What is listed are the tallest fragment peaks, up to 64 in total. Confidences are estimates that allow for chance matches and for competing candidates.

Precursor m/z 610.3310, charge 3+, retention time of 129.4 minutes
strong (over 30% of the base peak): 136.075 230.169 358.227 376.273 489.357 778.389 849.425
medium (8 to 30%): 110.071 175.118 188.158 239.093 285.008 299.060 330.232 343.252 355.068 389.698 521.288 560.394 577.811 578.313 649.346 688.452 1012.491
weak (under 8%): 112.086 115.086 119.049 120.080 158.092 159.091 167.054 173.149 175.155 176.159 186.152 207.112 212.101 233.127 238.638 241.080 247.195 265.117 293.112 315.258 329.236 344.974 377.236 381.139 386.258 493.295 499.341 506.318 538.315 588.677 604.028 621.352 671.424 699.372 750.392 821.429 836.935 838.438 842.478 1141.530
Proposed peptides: {"(tmt)-QYQEAYEQALK(tmt)": 0.99}
Mods: a TMT 6/10/11-plex tag on the N-terminus and a TMT 6/10/11-plex tag on K11
Calculated mass: 1827.9773 Da
Matched intensity: 63%
Bonds covered: 10 of 10
Protein match: Annexin A3 (Anxa3, P14669)
Residues: 60-70
Taxon: Rattus norvegicus
Observed mass: 1827.971 Da
Peak annotations: Imm-Y at 136.075 | cleaved tag at 230.169 | YE-CO internal at 265.117 | YE internal at 293.112 | a1 at 330.232 | b1 at 358.227 | y1 at 376.273 | y2 at 489.357 | a2 at 493.295 | b2 at 521.288 | y3 at 560.394 | a3 at 621.352 | b3 at 649.346 | y4-NH3 at 671.424 | y4 at 688.452 | a4 at 750.392 | b4 at 778.389 | a5 at 821.429 | b5 at 849.425 | b6 at 1012.491 | b7 at 1141.530

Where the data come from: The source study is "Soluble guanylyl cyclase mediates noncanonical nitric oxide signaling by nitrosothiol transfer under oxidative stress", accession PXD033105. Organisms in this study: Mus musculus and Rattus norvegicus. Protein digestion was performed with trypsin. The data come from Q Exactive HF.